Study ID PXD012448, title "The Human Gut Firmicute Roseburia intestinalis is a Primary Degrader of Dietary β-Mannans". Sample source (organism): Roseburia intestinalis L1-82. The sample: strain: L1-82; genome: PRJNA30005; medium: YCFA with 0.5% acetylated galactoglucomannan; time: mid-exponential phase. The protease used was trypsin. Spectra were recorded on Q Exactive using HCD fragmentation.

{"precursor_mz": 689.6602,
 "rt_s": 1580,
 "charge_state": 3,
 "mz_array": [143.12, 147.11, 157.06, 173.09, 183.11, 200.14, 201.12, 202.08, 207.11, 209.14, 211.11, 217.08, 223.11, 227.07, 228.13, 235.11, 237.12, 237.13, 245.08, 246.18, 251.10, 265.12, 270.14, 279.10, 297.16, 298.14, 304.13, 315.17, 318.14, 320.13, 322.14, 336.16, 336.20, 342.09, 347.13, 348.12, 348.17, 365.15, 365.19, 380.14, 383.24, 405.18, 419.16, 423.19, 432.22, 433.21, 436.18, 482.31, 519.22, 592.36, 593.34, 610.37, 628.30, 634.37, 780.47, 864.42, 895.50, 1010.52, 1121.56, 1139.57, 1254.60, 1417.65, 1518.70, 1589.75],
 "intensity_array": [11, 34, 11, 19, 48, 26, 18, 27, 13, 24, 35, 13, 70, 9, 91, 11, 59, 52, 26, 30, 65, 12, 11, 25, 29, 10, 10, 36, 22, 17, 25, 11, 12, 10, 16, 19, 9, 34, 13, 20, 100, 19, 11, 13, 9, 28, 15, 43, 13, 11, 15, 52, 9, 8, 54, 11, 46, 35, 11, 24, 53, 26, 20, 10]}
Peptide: INSYATYDEDDGIQVHVK (confidence 99%)
Mods: none; Calculated mass: 2065.9593 Da; Precursor mass error: -0.2 ppm; Matched intensity: 84%; Backbone bonds with an ion: 15 of 17; Observed mass: 2065.959 Da
Assignments: y_1 at 147.11 | int. AT at 173.09 | a_2 at 200.14 | int. NS at 202.08 | int. YA-CO at 207.11 | int. VH-CO at 209.14 | b_2-NH3 at 211.11 | int. DE-CO at 217.08 | int. SY-CO at 223.11 | int. DE-H2O at 227.07 | b_2 at 228.13 | int. YA at 235.11 | int. TY-CO at 237.12 | int. VH at 237.13 | int. DE at 245.08 | y_2 at 246.18 | int. SY at 251.10 | int. TY at 265.12 | int. YD at 279.10 | b_3-H2O at 297.16 | b_3-NH3 at 298.14 | int. SYA-H2O at 304.13 | b_3 at 315.17 | int. YAT-H2O at 318.14 | int. SYA at 322.14 | int. YAT at 336.16 | int. VHV at 336.20 | int. NSY-H2O at 347.13 | int. NSY at 365.15 | int. QVH at 365.19 | int. TYD at 380.14 | y_3 at 383.24 | int. SYAT at 423.19 | int. NSYA at 436.18 | y_4 at 482.31 | y_5-NH3 at 593.34 | y_5 at 610.37 | y_7 at 780.47 | y_8 at 895.50 | y_9 at 1010.52 | y_10-H2O at 1121.56 | y_10 at 1139.57 | y_11 at 1254.60 | y_12 at 1417.65 | y_13 at 1518.70 | y_14 at 1589.75